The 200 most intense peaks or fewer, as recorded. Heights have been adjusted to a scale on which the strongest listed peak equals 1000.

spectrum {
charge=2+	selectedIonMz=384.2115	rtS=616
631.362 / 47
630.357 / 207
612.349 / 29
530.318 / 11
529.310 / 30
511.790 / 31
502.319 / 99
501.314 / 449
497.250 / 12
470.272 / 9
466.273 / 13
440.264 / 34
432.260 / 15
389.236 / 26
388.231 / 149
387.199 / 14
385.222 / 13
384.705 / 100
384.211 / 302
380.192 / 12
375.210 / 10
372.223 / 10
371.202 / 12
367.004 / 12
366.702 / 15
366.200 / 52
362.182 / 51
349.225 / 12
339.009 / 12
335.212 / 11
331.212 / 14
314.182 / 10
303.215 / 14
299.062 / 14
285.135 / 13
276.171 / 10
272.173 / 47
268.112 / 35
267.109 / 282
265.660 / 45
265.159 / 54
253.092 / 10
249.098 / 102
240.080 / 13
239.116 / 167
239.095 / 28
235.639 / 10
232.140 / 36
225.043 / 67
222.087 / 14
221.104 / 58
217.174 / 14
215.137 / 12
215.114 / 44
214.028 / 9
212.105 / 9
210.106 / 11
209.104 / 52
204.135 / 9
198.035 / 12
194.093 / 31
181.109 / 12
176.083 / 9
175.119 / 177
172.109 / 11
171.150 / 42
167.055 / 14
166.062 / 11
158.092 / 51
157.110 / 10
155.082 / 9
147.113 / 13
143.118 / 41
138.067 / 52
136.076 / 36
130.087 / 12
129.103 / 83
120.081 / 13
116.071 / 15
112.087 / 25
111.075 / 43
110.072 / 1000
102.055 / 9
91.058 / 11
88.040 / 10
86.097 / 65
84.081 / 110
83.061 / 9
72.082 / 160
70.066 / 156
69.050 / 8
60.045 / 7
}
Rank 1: HEIGVGR (99%)
Modifications: none
Elemental formula: C32H54N12O10
Monoisotopic mass: 766.4086 Da
Matched intensity: 69%
Protein: Amidohydrolase (FRAAL0327, Q0RTU5)
Taxon: Frankia alni
Precursor neutral mass: 766.408 Da
Order not shown by the fragments: none
Peak assignments: imm(V) = 72.082; imm(L/I) = 86.097; imm(E) = 102.055; imm(H) = 110.072; imm(H) M+1 = 111.075; imm(R-NH3) = 112.087; y1-H2O+ = 157.110; y1-NH3+ = 158.092; y1+ = 175.119; y2-NH3+ = 215.114; y2+ = 232.140; a2+ = 239.116; b2-H2O+ = 249.098; b2+ = 267.109; b2+ M+1 = 268.112; y3-NH3+ = 314.182; y3+ = 331.212; b3-H2O+ = 362.182; y4-NH3+ = 371.202; precursor-H2O++ = 375.210; b3+ = 380.192; precursor++ = 384.211; y4+ = 388.231; y4+ M+1 = 389.236; y5+ = 501.314; y5+ M+1 = 502.319; y6-H2O+ = 612.349; y6+ = 630.357; y6+ M+1 = 631.362

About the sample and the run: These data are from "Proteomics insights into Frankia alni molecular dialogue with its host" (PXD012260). Taxon: Frankia alni ACN14a. Sample conditions: strain: ACN14a. The proteins were cleaved with trypsin. Which instrument? Q Exactive.